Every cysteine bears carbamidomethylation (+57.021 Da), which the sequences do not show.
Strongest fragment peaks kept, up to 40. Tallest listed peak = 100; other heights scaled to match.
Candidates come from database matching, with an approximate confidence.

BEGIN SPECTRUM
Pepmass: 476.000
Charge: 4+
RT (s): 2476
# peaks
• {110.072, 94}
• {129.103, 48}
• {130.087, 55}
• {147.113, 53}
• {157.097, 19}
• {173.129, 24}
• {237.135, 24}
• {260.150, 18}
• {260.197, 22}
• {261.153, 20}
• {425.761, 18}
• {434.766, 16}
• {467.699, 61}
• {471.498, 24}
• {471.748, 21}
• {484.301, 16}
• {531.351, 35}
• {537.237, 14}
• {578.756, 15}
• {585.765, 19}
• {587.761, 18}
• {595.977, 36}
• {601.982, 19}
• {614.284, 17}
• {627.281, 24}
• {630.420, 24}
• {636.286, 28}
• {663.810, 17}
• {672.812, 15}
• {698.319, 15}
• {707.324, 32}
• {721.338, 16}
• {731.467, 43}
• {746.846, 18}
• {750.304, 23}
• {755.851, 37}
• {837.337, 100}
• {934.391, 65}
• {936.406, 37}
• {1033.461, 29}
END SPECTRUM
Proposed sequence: PSFDRDTDVHTVASLLK (very high, 99%)
Share of listed intensity explained: 66% | From protein: Rho GTPase-activating protein 25 (ARHGAP25, P42331) | Taxon: Homo sapiens | Order not shown by the fragments: S2-D8, S14-L15
Identified fragments: 110.07 -> immonium H, 129.10 -> y1-18, 130.09 -> y1-17, 147.11 -> y1, 157.10 -> a2, 237.14 -> internal VH, 260.20 -> y2, 425.76 -> y8-18^2, 434.77 -> y8^2, 467.70 -> b8^2, 471.50 -> p-18^4, 471.75 -> p-17^4, 484.30 -> y9^2, 531.35 -> y5, 585.77 -> b10^2, 601.98 -> y16^3, 627.28 -> b11-18^2, 630.42 -> y6, 636.29 -> b11^2, 721.34 -> b13^2, 731.47 -> y7, 755.85 -> b14-18^2, 934.39 -> b8, 1033.46 -> b9

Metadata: The sample analysed here came from Homo sapiens. Proteins were proteolysed with trypsin. Spectra were acquired by HCD fragmentation.